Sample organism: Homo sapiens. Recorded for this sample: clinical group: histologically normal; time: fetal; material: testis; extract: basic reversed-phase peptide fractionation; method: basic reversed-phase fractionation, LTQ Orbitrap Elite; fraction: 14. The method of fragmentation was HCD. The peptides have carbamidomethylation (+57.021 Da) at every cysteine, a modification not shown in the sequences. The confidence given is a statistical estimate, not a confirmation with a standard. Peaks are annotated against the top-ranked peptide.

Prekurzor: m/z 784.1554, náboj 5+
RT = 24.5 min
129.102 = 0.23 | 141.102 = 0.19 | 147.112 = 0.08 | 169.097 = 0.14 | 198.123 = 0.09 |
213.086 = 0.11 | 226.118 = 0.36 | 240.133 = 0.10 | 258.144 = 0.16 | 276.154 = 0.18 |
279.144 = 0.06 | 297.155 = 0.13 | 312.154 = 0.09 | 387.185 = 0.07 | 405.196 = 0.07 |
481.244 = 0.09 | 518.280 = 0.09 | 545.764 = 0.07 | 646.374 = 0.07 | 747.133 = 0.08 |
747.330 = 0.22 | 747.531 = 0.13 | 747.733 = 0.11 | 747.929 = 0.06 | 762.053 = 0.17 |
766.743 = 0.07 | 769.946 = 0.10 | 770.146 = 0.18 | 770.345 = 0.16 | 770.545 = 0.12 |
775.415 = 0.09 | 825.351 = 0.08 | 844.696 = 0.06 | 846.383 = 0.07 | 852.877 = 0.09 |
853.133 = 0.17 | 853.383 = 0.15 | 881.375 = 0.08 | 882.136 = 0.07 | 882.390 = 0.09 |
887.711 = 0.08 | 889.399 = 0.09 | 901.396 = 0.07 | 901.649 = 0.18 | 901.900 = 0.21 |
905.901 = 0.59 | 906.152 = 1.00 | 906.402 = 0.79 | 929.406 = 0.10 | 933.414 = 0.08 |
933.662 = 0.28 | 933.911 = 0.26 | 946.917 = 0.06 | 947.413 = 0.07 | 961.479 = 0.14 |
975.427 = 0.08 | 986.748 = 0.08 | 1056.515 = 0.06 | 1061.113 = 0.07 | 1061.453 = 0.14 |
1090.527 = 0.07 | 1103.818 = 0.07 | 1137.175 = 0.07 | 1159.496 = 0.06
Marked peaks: 147.112 y1 +K, 276.154 y2 +E, 405.196 y3 +E, 518.280 y4 +L, 646.374 y5 +K, 775.415 y6 +E, 961.479 y8 +GE, 481.244 y8 2+, 1090.527 y9 +E, 545.764 y9 2+, 825.351 y14 2+, 889.399 y15 2+ +K, 946.917 y16 2+ +D, 1061.113 y26 3+, 1103.818 y27 3+ +K, 769.946 y32 5+, 169.097 b2 +AP, 297.155 b3 +Q, 129.102 y1-H2O, 258.144 y2-H2O, 387.185 y3-H2O, 279.144 b3-H2O, 141.102 a2, 312.154 int. PDV, 770.146 y32 5+ M+1, 770.345 y32 5+ M+2, 770.545 y32 5+ M+3, 947.413 y16 2+ M+1, 1061.453 y26 3+ M+1
Shortlist:
  APQPDVKEEEEEKEEEKDKGDEEEEGEEKLEEK (highly likely, 90%)
Mods: none
Mass error: +0.3 ppm
Share of listed intensity explained: 34%
Backbone bonds with an ion: 16 of 32
Protein match: Calnexin (CANX, P27824)
Protein's organism: Homo sapiens
Stretches of unproven order: P4-V6, E8-K17, G20-E24, G26-E27